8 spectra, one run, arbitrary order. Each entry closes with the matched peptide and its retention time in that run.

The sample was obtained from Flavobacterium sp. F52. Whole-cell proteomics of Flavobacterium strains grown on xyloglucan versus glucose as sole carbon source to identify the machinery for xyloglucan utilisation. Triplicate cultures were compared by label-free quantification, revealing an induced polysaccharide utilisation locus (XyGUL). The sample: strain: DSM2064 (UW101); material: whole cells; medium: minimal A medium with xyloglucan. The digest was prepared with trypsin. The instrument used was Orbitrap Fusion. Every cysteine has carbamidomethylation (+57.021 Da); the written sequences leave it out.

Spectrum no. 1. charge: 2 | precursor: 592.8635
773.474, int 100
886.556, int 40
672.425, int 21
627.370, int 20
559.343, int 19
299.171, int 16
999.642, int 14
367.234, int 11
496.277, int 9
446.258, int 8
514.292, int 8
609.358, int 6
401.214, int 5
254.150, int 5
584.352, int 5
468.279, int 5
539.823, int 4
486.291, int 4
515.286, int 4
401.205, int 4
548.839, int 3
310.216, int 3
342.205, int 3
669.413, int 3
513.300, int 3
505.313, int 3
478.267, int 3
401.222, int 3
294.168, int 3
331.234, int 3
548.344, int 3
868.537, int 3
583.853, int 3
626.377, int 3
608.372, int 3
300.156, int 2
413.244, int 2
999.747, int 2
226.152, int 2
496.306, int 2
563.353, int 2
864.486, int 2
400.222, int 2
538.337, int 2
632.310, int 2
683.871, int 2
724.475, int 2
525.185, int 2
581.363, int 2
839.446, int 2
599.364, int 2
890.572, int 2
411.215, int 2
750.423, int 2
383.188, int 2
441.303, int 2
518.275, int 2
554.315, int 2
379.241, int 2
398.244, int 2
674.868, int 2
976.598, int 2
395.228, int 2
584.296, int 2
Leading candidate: ANLLTLLDAIK (confidence 0.99)
Assignments:
299.171  b3+
300.156  internal LDA
331.234  y3+
395.228  b4-NH3+
441.303  internal LLTL
446.258  y4+
496.277  b5-NH3+
513.300  b5+
548.344  y10-H2O++
559.343  y5+
583.853  prec-H2O++
584.352  prec-NH3++
608.372  b6-H2O+
609.358  b6-NH3+
626.377  b6+
672.425  y6+
773.474  y7+
868.537  y8-H2O+
886.556  y8+
999.642  y9+
Recorded at 45.3 min

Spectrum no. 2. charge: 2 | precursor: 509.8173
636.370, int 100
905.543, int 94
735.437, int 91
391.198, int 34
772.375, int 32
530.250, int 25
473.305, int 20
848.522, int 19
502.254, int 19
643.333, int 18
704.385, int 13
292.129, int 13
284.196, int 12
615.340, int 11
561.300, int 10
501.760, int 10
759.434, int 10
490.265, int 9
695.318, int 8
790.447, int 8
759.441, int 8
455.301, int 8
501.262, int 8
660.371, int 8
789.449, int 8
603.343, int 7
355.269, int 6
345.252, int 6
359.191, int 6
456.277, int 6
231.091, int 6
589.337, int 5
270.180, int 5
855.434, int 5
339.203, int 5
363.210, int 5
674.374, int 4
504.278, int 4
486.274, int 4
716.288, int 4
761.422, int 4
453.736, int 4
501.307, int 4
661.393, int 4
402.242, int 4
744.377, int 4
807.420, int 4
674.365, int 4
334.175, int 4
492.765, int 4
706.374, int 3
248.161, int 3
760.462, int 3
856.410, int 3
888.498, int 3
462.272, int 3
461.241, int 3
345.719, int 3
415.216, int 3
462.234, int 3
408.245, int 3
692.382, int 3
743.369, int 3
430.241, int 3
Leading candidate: LGLVYQVVK (confidence 0.99)
Assignments:
270.180  internal GLV
284.196  b3+
292.129  internal YQ
345.252  y3+
391.198  internal VYQ
456.277  y4-NH3+
473.305  y4+
490.265  internal VYQV
501.307  prec-NH3++
504.278  internal LVYQ
636.370  y5+
735.437  y6+
848.522  y7+
905.543  y8+
Recorded at 32.0 min

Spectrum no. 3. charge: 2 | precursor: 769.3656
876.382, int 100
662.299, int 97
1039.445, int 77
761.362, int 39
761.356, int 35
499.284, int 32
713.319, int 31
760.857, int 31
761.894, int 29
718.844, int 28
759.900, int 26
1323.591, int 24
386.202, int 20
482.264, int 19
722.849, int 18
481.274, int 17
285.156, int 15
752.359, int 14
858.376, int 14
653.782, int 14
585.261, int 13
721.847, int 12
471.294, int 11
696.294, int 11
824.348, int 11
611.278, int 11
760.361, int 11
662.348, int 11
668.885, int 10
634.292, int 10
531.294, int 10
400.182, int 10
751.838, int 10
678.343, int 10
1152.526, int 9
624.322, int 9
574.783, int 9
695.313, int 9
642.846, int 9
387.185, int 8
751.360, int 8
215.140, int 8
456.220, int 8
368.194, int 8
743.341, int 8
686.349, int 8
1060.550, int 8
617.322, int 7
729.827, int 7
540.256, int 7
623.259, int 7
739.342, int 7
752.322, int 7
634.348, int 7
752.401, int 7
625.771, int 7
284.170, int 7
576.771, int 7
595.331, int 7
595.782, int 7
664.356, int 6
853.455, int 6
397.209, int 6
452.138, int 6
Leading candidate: TIGNLYYQEGDHK (confidence 0.99)
Assignments:
215.140  b2+
284.170  y2+
285.156  internal IGN
368.194  b4-H2O+
386.202  b4+
456.220  y4+
471.294  a5+
481.274  b5-H2O+
482.264  b5-NH3+
499.284  b5+
576.771  y9++
585.261  y5+
653.782  y11-NH3++
662.299  y11++
662.348  b6+
695.313  y6-H2O+
696.294  y6-NH3+
713.319  y6+
718.844  y12++
760.361  prec-H2O++
760.857  prec-NH3++
761.356  prec-NH3++ isotope
761.362  prec-NH3++ isotope
858.376  y7-H2O+
876.382  y7+
1039.445  y8+
1152.526  y9+
1323.591  y11+
Recorded at 20.9 min

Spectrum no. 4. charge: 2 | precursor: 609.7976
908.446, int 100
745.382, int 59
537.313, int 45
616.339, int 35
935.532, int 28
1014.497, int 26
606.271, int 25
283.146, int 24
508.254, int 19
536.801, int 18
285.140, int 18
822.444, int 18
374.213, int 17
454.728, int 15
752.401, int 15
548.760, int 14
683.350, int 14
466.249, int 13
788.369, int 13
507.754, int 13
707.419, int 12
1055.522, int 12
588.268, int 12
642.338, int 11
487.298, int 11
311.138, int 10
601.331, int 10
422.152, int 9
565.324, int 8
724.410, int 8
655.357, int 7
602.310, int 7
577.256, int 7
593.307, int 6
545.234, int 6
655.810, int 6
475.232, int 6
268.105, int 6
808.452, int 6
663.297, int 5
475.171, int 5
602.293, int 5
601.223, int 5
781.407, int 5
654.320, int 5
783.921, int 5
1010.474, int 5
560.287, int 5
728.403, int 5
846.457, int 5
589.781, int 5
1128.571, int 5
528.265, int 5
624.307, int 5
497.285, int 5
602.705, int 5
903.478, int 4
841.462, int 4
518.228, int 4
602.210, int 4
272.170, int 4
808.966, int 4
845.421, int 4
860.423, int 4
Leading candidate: YFYEELAGAR (confidence 0.90)
Assignments:
283.146  a2+
311.138  b2+
374.213  y4+
422.152  internal YEE
454.728  y8++
487.298  y5+
528.265  y9++
616.339  y6+
745.382  y7+
908.446  y8+
1055.522  y9+
Likely also present: FHLDGIPPAPR, 2+, precursor 610.33. Ions: y2+ 272.170, y5+ 537.313, b6+ 683.350, y7+ 707.419, y8+ 822.444, y9+ 935.532
Recorded at 31.3 min

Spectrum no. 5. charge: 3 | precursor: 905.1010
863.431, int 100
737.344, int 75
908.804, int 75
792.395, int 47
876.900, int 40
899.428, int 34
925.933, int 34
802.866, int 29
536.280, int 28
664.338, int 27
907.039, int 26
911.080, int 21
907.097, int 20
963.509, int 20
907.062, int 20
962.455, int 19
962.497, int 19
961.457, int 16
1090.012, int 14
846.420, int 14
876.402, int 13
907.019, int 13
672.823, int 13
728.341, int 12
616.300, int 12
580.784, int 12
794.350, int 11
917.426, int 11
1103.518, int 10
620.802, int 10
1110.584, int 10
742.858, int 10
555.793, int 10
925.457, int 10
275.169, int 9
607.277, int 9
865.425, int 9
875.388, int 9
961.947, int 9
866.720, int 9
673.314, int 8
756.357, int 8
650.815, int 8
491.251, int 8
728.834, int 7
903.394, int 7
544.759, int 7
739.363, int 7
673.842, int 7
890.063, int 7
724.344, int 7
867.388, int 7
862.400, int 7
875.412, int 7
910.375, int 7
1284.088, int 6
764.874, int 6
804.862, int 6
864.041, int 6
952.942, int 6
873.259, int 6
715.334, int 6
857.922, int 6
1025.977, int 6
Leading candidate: FIETPKQDEAANEMFVAQQNFQK (confidence 0.99)
Assignments:
275.169  y2+
491.251  b4+
536.280  y4+
544.759  b9++
607.277  b11-NH3++
620.802  y10++
664.338  y5+
672.823  b12++
728.341  b13-H2O++
728.834  b13-NH3++
737.344  b13++
792.395  y6+
794.350  b14-NH3++
802.866  b14++
804.862  y14-NH3++
846.420  y7-NH3+
863.431  y7+
867.388  b15-H2O++
876.402  b15++
899.428  prec-NH3+++
917.426  b16-NH3++
925.933  b16++
952.942  b17-NH3++
961.457  b17++
962.497  y8+
963.509  y8+ isotope
1103.518  y19-NH3++
1284.088  b22++
Recorded at 33.5 min

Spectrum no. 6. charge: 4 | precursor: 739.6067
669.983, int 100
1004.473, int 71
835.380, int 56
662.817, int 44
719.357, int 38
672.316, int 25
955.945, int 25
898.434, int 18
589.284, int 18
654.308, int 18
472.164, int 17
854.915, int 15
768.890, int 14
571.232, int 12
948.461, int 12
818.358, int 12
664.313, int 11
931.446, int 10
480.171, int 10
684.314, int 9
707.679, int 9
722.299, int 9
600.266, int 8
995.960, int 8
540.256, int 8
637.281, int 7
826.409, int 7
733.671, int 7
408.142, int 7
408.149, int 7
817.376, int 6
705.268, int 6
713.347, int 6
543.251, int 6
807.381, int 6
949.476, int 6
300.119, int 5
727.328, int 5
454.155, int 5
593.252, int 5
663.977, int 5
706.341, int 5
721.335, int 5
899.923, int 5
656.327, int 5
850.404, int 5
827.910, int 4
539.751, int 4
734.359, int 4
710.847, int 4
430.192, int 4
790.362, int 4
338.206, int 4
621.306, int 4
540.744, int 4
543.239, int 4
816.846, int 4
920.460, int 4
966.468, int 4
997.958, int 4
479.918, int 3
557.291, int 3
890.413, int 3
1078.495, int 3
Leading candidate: ELINSDYIPDSGDVIFVNNHLCAHGR (confidence 0.99)
Assignments:
300.119  internal PDS
338.206  b3-H2O+
430.192  internal INSD
472.164  internal PDSGD
480.171  internal NSDY
539.751  y9++
540.256  b5-NH3+
557.291  b5+
571.232  internal PDSGDV
589.284  y10++
600.266  y5+
654.308  b6-H2O+
662.817  y11++
669.983  y18+++
672.316  b6+
707.679  y19+++
710.847  y12-NH3++
713.347  y6+
719.357  y12++
768.890  y13++
807.381  a7+
817.376  b7-H2O+
818.358  b7-NH3+
826.409  y14++
835.380  b7+
850.404  y7+
854.915  y15++
898.434  y16++
931.446  b8-NH3+
948.461  b8+
955.945  y17++
995.960  y18-NH3++
1004.473  y18++
1078.495  y9+
Recorded at 39.1 min

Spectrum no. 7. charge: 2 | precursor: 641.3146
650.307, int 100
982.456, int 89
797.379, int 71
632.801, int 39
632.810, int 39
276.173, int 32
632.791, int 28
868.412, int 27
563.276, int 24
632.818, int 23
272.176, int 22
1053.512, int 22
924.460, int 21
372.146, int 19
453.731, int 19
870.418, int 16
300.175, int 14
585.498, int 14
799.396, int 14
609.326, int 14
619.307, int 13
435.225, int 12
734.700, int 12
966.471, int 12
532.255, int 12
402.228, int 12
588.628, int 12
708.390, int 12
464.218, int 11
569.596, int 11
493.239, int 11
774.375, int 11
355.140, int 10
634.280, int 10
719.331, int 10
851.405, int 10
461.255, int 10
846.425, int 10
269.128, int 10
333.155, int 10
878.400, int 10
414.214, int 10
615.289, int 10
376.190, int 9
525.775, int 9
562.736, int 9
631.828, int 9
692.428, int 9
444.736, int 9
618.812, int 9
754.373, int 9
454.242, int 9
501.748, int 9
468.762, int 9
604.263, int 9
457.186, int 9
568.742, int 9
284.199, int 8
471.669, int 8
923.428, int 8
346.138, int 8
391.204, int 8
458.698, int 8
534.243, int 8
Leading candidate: LWNAFSATDTR (confidence 0.99)
Assignments:
272.176  a2+
300.175  b2+
333.155  internal NAF
414.214  b3+
563.276  y5+
615.289  b5-NH3+
632.801  prec-NH3++
650.307  y6+
797.379  y7+
868.412  y8+
982.456  y9+
Recorded at 32.1 min

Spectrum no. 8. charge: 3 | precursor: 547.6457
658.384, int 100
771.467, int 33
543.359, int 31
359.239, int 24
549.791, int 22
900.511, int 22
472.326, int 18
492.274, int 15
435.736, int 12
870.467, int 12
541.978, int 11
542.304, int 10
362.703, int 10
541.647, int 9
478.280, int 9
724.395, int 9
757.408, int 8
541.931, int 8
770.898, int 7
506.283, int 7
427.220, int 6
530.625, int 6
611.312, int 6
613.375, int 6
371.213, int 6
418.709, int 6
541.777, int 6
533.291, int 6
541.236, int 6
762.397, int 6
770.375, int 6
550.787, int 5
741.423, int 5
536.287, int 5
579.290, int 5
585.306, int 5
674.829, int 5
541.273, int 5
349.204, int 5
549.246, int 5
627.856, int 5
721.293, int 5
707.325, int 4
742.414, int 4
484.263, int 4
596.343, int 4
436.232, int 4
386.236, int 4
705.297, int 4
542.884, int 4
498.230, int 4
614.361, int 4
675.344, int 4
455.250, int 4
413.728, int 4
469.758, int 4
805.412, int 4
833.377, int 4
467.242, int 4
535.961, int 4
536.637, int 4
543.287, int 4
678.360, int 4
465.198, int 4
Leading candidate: KKENLQELDAIALR (confidence 0.99)
Assignments:
359.239  y3+
362.703  b6-NH3++
371.213  b6++
386.236  b3+
427.220  b7-NH3++
435.736  b7++
472.326  y4+
492.274  b8++
506.283  y9-NH3++
541.273  b9-NH3++
541.647  prec-H2O+++
541.777  b9-NH3++ isotope
541.978  prec-NH3+++
543.359  y5+
549.791  b9++
585.306  b10++
596.343  b5-NH3+
658.384  y6+
724.395  b6-NH3+
741.423  b6+
771.467  y7+
870.467  b7+
900.511  y8+
Recorded at 27.4 min